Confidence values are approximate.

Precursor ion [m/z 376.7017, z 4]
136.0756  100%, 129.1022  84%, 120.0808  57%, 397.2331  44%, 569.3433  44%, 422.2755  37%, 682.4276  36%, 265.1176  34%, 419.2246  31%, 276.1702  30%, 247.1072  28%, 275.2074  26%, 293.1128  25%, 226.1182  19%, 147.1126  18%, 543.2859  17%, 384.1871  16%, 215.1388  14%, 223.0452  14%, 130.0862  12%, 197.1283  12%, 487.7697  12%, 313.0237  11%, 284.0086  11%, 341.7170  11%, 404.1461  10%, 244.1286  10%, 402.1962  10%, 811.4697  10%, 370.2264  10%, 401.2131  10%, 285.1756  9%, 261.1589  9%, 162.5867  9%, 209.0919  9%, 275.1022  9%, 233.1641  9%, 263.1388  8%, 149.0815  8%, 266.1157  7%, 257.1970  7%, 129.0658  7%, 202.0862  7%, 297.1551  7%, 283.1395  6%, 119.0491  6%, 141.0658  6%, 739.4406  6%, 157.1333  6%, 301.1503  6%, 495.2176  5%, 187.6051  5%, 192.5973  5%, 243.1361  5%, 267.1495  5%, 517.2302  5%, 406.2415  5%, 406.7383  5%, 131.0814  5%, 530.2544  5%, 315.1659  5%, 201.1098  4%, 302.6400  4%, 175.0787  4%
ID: DKGTQYELFFKK
Confidence in the match: 0.99
Other possibilities: none found
Modifications: none
Chemical formula: C71H106N16O20
Monoisotopic mass: 1502.7769 Da
Precursor error: +0.5 ppm
Share of listed intensity explained: 71%
Protein match: Chondroitin sulfate N-acetylgalactosaminyltransferase 2 (CSGALNACT2, Q8N6G5)
Protein positions: 228-239
Precursor neutral mass: 1502.778 Da
Order not shown by the fragments: D1-K2
What each peak is: 120.0808 Imm-F, 129.1022 y1-H2O, 130.0862 y1-NH3, 136.0756 Imm-Y, 147.1126 y1, 192.5973 b4-H2O++, 226.1182 b2-H2O, 233.1641 int LF-CO, 244.1286 b2, 257.1970 y2-H2O, 261.1589 int LF, 265.1176 int YE-CO, 275.1022 int YE-H2O, 275.2074 y2, 276.1702 int FK, 283.1395 b3-H2O, 285.1756 y4++, 293.1128 int YE, 301.1503 b3, 341.7170 y5++, 384.1871 b4-H2O, 397.2331 y6-H2O++, 402.1962 b4, 406.2415 y6++, 422.2755 y3, 487.7697 y7++, 530.2544 b5, 543.2859 y8-NH3++, 569.3433 y4, 682.4276 y5, 811.4697 y6

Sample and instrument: Origin (species): Homo sapiens. Proteolytic enzyme: trypsin. Fragmentation was carried out by HCD.